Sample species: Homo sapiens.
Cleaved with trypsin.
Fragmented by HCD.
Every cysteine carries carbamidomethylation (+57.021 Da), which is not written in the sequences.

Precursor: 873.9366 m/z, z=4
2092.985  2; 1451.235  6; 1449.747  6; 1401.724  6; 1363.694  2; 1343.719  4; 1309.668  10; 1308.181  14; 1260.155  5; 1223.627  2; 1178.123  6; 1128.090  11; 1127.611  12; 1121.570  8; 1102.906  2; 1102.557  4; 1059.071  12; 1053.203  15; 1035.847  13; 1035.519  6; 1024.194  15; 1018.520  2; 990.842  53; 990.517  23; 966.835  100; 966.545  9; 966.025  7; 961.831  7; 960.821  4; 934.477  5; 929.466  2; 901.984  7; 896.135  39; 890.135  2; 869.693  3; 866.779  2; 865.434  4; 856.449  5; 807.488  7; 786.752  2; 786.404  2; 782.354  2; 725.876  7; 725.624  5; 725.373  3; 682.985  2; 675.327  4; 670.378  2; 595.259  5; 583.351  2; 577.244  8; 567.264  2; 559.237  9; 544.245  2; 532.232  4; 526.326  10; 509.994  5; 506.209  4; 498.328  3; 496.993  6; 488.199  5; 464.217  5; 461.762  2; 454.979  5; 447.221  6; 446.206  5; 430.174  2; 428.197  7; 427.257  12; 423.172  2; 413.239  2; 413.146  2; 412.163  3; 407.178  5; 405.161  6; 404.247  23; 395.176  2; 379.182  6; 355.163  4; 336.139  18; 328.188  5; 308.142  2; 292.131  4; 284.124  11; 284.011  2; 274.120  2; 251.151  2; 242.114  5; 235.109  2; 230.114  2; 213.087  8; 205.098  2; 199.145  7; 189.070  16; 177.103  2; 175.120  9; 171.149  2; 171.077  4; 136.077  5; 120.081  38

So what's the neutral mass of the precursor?
3491.717 Da. Working: subtract the proton mass 1.00728 from the m/z, then multiply by 4.

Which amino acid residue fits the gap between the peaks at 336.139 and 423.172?
A gap of 87.033 fits serine (S), residue mass 87.032.

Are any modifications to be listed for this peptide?
The answer is no.

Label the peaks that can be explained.
120.081 is imm F, 136.077 is imm Y, 175.120 is y_1+, 177.103 is internal GF-CO, 189.070 is b_2+, 205.098 is internal GF, 213.087 is internal PD, 230.114 is internal QT, 235.109 is internal FS, 274.120 is internal GFS-H2O, 284.124 is internal APD, 292.131 is internal GFS, 308.142 is a_3+, 336.139 is b_3+, 355.163 is internal APDA, 395.176 is a_4+, 404.247 is y_6++, 405.161 is b_4-H2O+, 423.172 is b_4+, 461.762 is y_7++, 506.209 is b_5-H2O+, 544.245 is internal PDAPY, 567.264 is a_6+, 577.244 is b_6-H2O+, 595.259 is b_6+, 807.488 is y_6+, 896.135 is y_21+++, 901.984 is y_14++, 934.477 is y_22+++, 966.025 is y_15++, 966.835 is y_23+++, 990.517 is y_24+++, 1024.194 is y_25+++, 1053.203 is y_26+++, 1059.071 is y_16++, 1127.611 is y_17++, 1178.123 is y_18++, 1308.181 is y_20++, 1343.719 is y_21++, 1449.747 is y_23++

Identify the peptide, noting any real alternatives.
* MGFSTAPDAPYTHWKQTVFYLEDYLTVRR | fairly high

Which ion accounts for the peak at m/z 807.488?
That peak, m/z 807.488, is y_6+: the last 6 residues (YLTVRR), charge 1+.